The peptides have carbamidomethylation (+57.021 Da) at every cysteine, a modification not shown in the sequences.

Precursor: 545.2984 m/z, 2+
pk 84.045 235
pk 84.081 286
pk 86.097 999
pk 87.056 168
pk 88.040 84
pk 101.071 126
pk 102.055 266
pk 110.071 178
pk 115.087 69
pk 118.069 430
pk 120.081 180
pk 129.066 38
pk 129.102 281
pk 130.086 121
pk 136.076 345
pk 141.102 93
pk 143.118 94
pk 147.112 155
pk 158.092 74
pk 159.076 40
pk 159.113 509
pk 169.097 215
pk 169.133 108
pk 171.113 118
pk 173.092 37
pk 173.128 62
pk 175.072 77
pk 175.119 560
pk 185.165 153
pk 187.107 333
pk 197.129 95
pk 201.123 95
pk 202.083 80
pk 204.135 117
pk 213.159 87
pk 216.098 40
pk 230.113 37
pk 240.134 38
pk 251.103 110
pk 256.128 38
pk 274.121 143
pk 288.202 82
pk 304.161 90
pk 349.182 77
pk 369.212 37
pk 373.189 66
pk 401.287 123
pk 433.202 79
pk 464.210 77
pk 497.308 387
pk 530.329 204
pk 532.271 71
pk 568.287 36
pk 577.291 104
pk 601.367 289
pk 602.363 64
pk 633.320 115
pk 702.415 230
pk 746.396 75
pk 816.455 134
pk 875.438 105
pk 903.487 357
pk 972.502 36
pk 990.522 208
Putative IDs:
1) VSSNTAELLR 99%
Modified residues: none
Matched intensity: 51%
Bonds covered: 9 of 9
Order taken from the database: none
Peak identities:
* 86.097 = Imm-L/I
* 175.119 = y1
* 159.113 = a2
* 903.487 = y8
* 187.107 = b2
* 601.367 = y5
* 102.055 = Imm-E
* 84.045 = Imm-E-H2O
* 702.415 = y6
* 169.097 = b2-H2O
* 990.522 = y9
* 530.329 = y4
* 87.056 = Imm-N
* 816.455 = y7
* 401.287 = y3
* 288.202 = y2
* 202.083 = internal-SN
* 175.072 = internal-SS
* 158.092 = y1-NH3
* 216.098 = internal-NT
* 256.128 = b3-H2O
* 173.092 = internal-TA
* 972.502 = y9-H2O

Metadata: Species of origin: Glycine max. Conditions of this sample: material: leaf; setting: growth chamber, vermiculite; time: 28 days after planting. Digestion of the proteins employed trypsin. The measurements were made on Q Exactive HF.